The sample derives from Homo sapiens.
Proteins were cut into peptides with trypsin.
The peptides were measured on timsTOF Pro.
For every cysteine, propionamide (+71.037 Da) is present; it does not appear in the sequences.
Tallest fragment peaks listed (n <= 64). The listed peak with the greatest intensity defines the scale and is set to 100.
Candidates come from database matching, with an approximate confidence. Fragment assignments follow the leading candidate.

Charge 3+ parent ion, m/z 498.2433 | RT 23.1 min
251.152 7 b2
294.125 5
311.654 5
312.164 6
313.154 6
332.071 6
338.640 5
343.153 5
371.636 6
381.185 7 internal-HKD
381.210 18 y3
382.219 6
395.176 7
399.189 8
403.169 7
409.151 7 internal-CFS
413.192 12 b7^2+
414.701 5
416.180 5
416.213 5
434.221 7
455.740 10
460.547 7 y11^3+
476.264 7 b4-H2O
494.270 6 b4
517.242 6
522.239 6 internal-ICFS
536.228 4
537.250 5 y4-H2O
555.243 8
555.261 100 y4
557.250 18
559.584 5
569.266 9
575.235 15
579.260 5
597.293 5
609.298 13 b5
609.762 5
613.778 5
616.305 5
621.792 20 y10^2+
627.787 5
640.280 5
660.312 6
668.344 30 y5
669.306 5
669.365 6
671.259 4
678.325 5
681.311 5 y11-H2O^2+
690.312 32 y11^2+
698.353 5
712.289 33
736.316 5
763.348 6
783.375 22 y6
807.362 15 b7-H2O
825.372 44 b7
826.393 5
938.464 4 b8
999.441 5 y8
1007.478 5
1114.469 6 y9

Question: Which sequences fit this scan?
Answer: LHKDDTDICFSK
Match confidence: firm, 99%